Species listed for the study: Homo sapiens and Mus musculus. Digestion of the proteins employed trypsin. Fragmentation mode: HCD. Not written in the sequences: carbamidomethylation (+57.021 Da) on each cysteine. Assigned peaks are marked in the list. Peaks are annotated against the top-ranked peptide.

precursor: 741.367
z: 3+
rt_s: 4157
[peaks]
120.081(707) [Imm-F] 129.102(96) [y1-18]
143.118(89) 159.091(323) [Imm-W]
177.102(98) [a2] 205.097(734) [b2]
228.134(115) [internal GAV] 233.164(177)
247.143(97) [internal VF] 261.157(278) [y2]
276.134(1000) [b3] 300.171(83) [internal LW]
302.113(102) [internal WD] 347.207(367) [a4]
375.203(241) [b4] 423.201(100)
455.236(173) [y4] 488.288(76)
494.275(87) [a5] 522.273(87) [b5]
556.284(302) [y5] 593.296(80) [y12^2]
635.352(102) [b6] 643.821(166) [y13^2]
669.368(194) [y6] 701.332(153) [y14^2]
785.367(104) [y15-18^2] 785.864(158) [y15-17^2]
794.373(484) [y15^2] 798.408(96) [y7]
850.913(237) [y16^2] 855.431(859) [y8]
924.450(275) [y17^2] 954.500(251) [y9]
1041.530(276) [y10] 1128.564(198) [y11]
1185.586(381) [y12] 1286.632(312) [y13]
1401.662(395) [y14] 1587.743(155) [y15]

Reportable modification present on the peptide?
No modification to report.

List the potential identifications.
FGAVFLWDTGSSVGEITGHNK (0.99)

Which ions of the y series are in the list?
y2, y4, y5, y6, y7, y8, y9, y10, y11, y12, y13, y14, y15, y16 and y17.

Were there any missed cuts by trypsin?
None.

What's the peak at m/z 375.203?
The identity of the m/z 375.203 peak is b4: the first 4 residues (FGAV), charge 1+.

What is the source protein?
WD repeat-containing protein 1 (Wdr1, O88342, Mus musculus), residues 127 to 147.